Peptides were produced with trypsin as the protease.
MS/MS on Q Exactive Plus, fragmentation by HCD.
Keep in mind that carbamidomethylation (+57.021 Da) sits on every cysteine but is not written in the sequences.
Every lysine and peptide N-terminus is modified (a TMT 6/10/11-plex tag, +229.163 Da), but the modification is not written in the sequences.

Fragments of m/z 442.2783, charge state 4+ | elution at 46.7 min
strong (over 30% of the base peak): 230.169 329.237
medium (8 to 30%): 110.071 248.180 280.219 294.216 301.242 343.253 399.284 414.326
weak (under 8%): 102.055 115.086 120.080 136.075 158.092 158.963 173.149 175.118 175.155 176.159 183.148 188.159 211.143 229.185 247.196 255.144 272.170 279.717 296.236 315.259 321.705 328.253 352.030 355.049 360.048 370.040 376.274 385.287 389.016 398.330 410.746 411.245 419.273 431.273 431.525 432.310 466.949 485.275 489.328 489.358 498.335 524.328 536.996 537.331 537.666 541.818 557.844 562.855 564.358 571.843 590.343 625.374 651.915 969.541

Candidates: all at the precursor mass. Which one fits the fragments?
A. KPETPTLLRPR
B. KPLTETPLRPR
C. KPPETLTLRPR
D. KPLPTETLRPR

The peptide is KPLPTETLRPR (D).

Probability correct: 99%
Fragment annotation: 230.17 [whole tag], 399.28 [b(3)²⁺], 294.22 [b(1)²⁺], 485.28 [y(8)²⁺], 321.71 [y(5)²⁺], 175.12 [y(1)], 590.34 [y(10)²⁺], 272.17 [y(2)], 102.06 [imm. E], 498.34 [b(5)²⁺], 489.33 [b(5)-H2O²⁺], 562.86 [b(6)²⁺], 625.37 [y(5)-NH3], 969.54 [y(8)], 524.33 [y(4)-NH3], 411.25 [y(3)-NH3], 541.82 [y(9)²⁺], 255.14 [y(2)-NH3], 158.09 [y(1)-NH3]